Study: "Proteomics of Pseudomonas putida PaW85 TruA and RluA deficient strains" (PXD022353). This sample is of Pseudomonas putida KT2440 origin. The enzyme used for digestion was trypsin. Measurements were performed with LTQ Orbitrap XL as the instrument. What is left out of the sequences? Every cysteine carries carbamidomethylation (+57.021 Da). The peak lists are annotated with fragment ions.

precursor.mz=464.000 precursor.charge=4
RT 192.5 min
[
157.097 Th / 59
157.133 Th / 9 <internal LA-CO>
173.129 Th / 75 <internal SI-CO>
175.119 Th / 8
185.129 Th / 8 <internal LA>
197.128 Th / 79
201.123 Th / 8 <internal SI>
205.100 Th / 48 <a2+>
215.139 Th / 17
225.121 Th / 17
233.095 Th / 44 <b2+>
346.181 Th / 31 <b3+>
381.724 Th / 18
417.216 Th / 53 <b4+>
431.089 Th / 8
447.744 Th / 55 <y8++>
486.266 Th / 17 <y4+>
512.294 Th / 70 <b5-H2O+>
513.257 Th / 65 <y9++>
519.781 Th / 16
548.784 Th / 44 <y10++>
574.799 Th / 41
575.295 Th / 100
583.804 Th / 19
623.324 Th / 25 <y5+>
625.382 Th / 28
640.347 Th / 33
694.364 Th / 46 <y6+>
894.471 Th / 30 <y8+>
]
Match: TMLAINLAMSIAHHTTK - 99%
Modified residues: none
Molecular formula: C80H137N23O23S2
Monoisotopic mass: 1851.9699 Da
Intensity explained: 59%
Cleavages seen: 9 of 16
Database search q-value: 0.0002
From protein: non-specific protein-tyrosine kinase (PP_3128, Q88I73)
Organism: Pseudomonas putida
Order not fixed by the main ion series: T1-M2, I5-L7, S10-I11, H14-K17